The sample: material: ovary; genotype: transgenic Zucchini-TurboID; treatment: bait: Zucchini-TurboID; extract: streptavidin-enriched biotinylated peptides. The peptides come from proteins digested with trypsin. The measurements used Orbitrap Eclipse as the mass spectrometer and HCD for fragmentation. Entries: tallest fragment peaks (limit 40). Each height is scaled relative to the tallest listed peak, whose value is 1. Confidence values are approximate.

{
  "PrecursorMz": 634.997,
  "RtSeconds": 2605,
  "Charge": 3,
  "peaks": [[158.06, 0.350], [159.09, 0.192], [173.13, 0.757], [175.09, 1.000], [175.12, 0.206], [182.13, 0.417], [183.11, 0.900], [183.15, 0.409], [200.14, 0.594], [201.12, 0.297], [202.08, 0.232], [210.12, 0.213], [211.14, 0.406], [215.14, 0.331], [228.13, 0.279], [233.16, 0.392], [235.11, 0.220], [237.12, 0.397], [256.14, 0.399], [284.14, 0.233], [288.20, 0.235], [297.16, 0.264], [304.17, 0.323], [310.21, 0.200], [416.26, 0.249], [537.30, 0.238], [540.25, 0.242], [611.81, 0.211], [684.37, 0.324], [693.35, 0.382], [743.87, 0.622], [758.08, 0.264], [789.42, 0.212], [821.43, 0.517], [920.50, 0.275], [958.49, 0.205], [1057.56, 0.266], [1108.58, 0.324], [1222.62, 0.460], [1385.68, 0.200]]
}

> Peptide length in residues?
The peptide has 16 residues.

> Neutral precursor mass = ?
Take the m/z, subtract 1.00728, multiply what remains by 3, and you get 1901.969 Da.

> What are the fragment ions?
- 537.30: y4
- 684.37: y5
- 821.43: y6
- 920.50: y7
- 1108.58: y9
- 1222.62: y10
- 611.81: y10²⁺
- 1385.68: y11
- 693.35: y11²⁺
- 743.87: y12²⁺
- 304.17: b3

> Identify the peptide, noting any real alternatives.
VGFITYNSTVHFYNIK
Reliability: 0.99
Could also be: none